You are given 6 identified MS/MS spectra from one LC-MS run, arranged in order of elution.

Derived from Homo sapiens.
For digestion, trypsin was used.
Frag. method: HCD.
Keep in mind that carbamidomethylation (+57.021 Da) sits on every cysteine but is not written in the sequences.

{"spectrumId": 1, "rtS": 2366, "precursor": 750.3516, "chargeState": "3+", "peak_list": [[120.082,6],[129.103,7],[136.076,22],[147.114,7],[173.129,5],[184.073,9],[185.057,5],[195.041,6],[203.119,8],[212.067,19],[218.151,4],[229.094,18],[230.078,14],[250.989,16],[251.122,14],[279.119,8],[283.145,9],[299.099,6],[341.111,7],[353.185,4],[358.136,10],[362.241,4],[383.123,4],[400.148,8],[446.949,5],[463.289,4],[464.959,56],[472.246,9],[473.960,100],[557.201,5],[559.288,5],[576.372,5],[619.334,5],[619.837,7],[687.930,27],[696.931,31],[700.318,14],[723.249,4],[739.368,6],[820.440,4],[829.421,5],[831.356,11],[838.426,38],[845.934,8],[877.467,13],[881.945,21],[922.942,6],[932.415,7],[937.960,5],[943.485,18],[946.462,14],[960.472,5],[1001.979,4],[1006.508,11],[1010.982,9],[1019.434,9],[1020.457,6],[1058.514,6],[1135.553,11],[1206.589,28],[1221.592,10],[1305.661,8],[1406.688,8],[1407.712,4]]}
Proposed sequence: NNEESPTATVAEQ[+0.9840]GEDITSKK, confident
Formula: C91H149N25O41; Neutral mass: 2248.033 Da; Residues whose order the peaks leave open: P6-T7, E15-D16, S19-K20
Fragment matches: 838.426 is y16++ | 1206.589 is y11 | 881.945 is y17++ | 212.067 is b2-NH3 | 229.094 is b2 | 946.462 is y18++ | 877.467 is y8 | 1006.508 is y9 | 1135.553 is y10 | 358.136 is b3 | 1010.982 is y19++ | 1305.661 is y12 | 1406.688 is y13 | 341.111 is b3-NH3 | 147.114 is y1 | 129.103 is y1-H2O | 739.368 is y14++ | 937.960 is y18-NH3++ | 829.421 is y16-H2O++ | 576.372 is y5 | 463.289 is y4 | 1001.979 is y19-H2O++ | 820.440 is y7 | 362.241 is y3

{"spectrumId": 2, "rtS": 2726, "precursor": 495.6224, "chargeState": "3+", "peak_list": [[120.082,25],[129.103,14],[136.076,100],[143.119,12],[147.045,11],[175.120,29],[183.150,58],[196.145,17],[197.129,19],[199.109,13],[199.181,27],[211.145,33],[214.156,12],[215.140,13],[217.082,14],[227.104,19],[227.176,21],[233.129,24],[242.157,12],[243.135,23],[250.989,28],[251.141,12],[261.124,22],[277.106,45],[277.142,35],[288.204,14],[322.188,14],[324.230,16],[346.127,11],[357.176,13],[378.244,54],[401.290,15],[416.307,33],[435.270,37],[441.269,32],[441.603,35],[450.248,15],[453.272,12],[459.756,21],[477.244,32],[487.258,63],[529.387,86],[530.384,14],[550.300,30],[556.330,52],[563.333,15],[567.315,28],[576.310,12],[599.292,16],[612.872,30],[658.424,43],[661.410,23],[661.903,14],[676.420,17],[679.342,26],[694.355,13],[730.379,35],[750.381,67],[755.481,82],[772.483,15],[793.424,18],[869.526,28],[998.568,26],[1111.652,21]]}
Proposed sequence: YPILENPEILRK, confident
Formula: C69H113N17O19; Neutral mass: 1483.845 Da; Residues whose order the peaks leave open: I9-K12
Fragment matches: 136.076 is immonium Y | 529.387 is y4 | 755.481 is y6 | 378.244 is y6++ | 556.330 is y9++ | 658.424 is y5 | 435.270 is y7++ | 730.379 is b6 | 441.603 is y11+++ iso1 | 441.269 is y11+++ | 612.872 is y10++ | 869.526 is y7 | 567.315 is internal-PILEN | 998.568 is y8 | 233.129 is a2 | 261.124 is b2 | 1111.652 is y9 | 324.230 is internal-PIL | 129.103 is y1-H2O | 357.176 is internal-LEN | 453.272 is internal-PILE

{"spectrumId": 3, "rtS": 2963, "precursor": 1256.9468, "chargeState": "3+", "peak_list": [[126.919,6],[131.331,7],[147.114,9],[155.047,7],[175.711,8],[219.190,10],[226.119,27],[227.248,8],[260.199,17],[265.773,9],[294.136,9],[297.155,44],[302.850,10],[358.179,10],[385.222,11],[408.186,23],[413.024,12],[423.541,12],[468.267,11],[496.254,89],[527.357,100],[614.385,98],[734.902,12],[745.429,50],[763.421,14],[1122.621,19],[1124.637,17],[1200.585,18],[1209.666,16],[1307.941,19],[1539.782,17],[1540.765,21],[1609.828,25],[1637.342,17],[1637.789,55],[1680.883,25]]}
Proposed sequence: AQPGAAPGIYQQSAEASSSQGTAANSQSYTIMSPAVLK via the M+1 peak, fairly confident
Formula: C160H255N45O58S; Neutral mass: 3767.819 Da (M+1 peak); Residues whose order the peaks leave open: A1-P3, G4-A6, P7-I9, Y10-A16, S17-T22, A24-Q27, Y29-I31, P34-V36
Fragment matches: 527.357 is y5 | 614.385 is y6 | 496.254 is b6 | 745.429 is y7 | 297.155 is b3 | 226.119 is internal-QP | 1680.883 is y16 | 1609.828 is y15 | 408.186 is b5-NH3 | 1540.765 is b16 | 1122.621 is y10 | 260.199 is y2 | 1209.666 is y11 | 763.421 is b9 | 147.114 is y1

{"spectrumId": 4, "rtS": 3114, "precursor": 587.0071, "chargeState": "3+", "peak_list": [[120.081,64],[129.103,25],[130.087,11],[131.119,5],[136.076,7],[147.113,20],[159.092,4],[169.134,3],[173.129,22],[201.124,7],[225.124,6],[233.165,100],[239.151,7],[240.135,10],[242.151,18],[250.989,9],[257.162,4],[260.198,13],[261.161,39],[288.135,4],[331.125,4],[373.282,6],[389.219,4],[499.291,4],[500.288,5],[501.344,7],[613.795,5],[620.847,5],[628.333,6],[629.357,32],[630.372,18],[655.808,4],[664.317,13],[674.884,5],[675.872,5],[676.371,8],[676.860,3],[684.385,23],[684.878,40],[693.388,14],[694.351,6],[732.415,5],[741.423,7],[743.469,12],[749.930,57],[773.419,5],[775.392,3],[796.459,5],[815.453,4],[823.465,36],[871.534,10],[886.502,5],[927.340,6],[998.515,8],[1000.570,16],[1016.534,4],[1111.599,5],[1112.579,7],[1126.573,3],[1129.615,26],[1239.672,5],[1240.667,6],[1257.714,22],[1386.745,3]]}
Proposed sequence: LFIQKEEQLQ[+0.9840]QILK, fairly confident
Formula: C81H135N19O24; Neutral mass: 1757.999 Da; Residues whose order the peaks leave open: K5-E6, L9-Q10
Fragment matches: 233.165 is a2 | 120.081 is immonium F | 749.930 is y12++ | 684.878 is y11-NH3++ | 261.161 is b2 | 823.465 is y13++ | 629.357 is y10++ | 129.103 is y1-H2O | 684.385 is y11-H2O++ | 1257.714 is y10 | 147.113 is y1 | 242.151 is internal-IQ | 1000.570 is y8 | 693.388 is y11++ | 260.198 is y2 | 743.469 is y6 | 130.087 is y1-NH3 | 871.534 is y7 | 501.344 is y4 | 373.282 is y3 | 1240.667 is b10-H2O | 620.847 is y10-NH3++ | 500.288 is y12+++ | 389.219 is internal-FIQ | 499.291 is internal-IQKE | 257.162 is internal-QK

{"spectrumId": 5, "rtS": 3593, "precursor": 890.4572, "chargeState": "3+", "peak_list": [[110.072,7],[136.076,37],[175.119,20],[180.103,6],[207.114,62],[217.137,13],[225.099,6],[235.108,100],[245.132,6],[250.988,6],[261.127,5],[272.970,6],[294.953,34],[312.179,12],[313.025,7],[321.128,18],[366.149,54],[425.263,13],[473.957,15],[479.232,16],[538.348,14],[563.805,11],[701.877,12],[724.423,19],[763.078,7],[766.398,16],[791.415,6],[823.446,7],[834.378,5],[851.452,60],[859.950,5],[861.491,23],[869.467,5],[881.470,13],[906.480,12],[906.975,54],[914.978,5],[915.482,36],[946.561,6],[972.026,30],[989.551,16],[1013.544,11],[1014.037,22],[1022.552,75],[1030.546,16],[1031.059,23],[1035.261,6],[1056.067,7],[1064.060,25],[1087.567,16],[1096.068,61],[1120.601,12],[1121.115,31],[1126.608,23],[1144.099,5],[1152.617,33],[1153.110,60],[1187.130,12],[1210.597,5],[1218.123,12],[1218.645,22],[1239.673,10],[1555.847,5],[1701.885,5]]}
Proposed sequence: AYMLM[+15.9949]TLQGLEYLHQHWILHR, confident
Formula: C123H185N33O30S2; Neutral mass: 2668.350 Da; Residues whose order the peaks leave open: A1-Y2, G9-L10
Fragment matches: 235.108 is b2 | 1022.552 is y16++ | 207.114 is a2 | 1096.068 is y17++ | 851.452 is y13++ | 1153.110 is y18++ iso1 | 366.149 is b3 | 906.975 is y14-NH3++ | 136.076 is immonium Y | 915.482 is y14++ | 1152.617 is y18++ | 972.026 is y15++ | 1126.608 is y8 | 861.491 is y6 | 1014.037 is y16-NH3++ | 175.119 is y1 | 724.423 is y5 | 1087.567 is y17-NH3++ | 479.232 is b4 | 766.398 is y11++ | 989.551 is y7 | 538.348 is y4 | 217.137 is internal-ML-CO | 425.263 is y3 | 701.877 is y10++ | 312.179 is y2 | 1218.123 is y19++ | 906.480 is y14-H2O++ | 563.805 is y8++ | 1013.544 is y16-H2O++ | 1239.673 is y9 | 110.072 is immonium H | 245.132 is internal-ML | 1701.885 is y13 | 1144.099 is y18-NH3++ | 261.127 is internal-LM[+15.9949]

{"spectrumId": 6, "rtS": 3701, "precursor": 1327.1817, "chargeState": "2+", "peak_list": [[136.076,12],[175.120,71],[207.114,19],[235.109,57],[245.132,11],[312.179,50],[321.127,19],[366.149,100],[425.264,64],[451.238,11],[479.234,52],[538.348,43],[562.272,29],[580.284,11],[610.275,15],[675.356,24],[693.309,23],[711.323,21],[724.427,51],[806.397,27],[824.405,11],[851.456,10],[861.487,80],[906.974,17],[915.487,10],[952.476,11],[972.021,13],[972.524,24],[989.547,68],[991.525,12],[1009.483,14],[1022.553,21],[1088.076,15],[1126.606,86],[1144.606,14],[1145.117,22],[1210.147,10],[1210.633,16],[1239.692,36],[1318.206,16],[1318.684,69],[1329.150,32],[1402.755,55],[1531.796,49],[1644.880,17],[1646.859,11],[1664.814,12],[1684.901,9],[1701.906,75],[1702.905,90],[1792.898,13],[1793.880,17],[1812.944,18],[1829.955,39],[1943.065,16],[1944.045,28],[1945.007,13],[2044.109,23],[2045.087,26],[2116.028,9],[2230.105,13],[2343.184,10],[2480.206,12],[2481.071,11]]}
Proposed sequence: AYMLMTLQGLEYLHQHWILHR, confident
Formula: C123H185N33O29S2; Neutral mass: 2652.349 Da; Residues whose order the peaks leave open: A1-Y2
Fragment matches: 366.149 is b3 | 1702.905 is y13 iso1 | 1126.606 is y8 | 861.487 is y6 | 1701.906 is y13 | 175.120 is y1 | 1318.684 is precursor-NH3++ | 989.547 is y7 | 425.264 is y3 | 235.109 is b2 | 1402.755 is y10 | 479.234 is b4 | 724.427 is y5 | 312.179 is y2 | 1531.796 is y11 | 538.348 is y4 | 1829.955 is y14 | 1239.692 is y9 | 806.397 is b7-H2O | 972.524 is y7-NH3 | 693.309 is b6-H2O | 2044.109 is y16 | 1145.117 is y18++ iso1 | 1022.553 is y16++ | 711.323 is b6 | 207.114 is a2 | 1812.944 is y14-NH3 | 1644.880 is y12 | 906.974 is y14-NH3++ | 1943.065 is y15 | 610.275 is b5 | 1088.076 is y17++ | 1144.606 is y18++ | 1009.483 is b9 | 1792.898 is b15 | 972.021 is y15++ | 136.076 is immonium Y | 1664.814 is b14 | 245.132 is internal-ML | 824.405 is b7 | 451.238 is a4 | 952.476 is b8 | 851.456 is y13++ | 915.487 is y14++ | 2116.028 is b17